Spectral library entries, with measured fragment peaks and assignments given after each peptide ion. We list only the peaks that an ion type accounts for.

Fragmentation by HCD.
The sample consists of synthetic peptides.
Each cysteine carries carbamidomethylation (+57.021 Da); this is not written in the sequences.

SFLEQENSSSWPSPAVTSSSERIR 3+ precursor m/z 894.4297
[175.119,27] y1
[207.113,47] a2
[235.107,35] b2
[601.825,20] y11^2
[693.868,100] y13^2
[786.906,35] y14^2
[830.430,38] y15^2
[888.765,25] precursor-NH3^3
[917.456,49] y17^2
[974.478,76] y18^2
[1030.502,35] y19-NH3^2
[1039.000,50] y19^2
[1103.033,42] y20^2
[1167.551,35] y21^2
P(correct): 99%